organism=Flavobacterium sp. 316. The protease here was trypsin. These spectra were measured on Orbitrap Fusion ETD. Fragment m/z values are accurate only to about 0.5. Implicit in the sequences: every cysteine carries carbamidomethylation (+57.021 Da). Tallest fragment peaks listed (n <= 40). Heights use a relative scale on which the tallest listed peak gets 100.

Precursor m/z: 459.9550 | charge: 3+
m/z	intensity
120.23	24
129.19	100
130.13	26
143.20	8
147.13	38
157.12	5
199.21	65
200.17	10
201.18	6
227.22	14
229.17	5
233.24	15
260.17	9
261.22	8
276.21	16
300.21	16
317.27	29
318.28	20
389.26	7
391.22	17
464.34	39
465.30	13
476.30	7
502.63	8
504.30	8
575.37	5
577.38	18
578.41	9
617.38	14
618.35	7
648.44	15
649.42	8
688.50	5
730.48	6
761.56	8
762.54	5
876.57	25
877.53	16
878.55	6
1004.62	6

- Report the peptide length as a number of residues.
  12 residues long.

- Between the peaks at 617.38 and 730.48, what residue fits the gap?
  The gap comes to 113.10. The residue that fits is leucine or isoleucine (L/I), residue mass 113.08.

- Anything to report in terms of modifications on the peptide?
  No, nothing to report.

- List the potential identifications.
    LIFKDIALFGIK 99%

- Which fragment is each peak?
  y1 = 147.13; y2 = 260.17; y3 = 317.27; y4 = 464.34; y5 = 577.38; y6 = 648.44; y7 = 761.56; y8 = 876.57; y9 = 1004.62; b2 = 227.22; b5 = 617.38; b6 = 730.48; y1-H2O = 129.19; y3-NH3 = 300.21; a2 = 199.21; imm. F = 120.23; y4 13C = 465.30; y5 13C = 578.41; b5 13C = 618.35; y6 13C = 649.42; y8 13C = 877.53

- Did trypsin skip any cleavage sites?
  The peptide has 1, after K4.